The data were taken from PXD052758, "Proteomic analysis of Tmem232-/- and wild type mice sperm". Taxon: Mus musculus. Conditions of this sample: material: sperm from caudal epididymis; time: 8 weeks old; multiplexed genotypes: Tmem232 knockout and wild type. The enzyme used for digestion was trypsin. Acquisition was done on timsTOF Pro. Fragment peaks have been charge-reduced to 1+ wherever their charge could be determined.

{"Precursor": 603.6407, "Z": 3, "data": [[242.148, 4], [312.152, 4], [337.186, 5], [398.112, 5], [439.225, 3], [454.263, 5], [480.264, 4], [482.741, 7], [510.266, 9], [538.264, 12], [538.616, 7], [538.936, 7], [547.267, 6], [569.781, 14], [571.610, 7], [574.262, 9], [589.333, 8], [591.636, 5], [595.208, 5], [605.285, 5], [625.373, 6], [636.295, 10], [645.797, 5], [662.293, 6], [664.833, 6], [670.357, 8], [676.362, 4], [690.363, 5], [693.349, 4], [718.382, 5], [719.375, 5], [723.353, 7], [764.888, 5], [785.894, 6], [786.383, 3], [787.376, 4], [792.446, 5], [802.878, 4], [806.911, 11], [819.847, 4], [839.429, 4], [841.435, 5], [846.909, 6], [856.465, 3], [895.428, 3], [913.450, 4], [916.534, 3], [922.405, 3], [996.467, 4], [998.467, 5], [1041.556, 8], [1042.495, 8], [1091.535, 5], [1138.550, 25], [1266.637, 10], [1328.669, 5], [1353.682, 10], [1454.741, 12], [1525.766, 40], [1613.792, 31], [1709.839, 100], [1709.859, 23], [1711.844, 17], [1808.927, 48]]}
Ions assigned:
ion	m/z
b4-H2O	337.186
y10^2	569.781
y5	589.333
b13-NH3^2	645.797
y6	718.382
y15^2	806.911
y16-NH3^2	846.909
y8-NH3	895.428
b11	1091.535
y10	1138.550
y11	1266.637
y12	1353.682
y13	1454.741
y14	1525.766
y16	1709.839
precursor	1808.927
Ranked matches: {"VPSATSKPEGHESLVDR": "99%"}
Mods: none | Mass error: -3.4 ppm | Matched intensity: 49% | Cleavages seen: 9 of 16 | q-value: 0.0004 | Protein match: Valine--tRNA ligase (Vars1, Q9Z1Q9) | Taxon: Mus musculus | Measured neutral mass: 1807.900 Da | Termini: one end was not made by the enzyme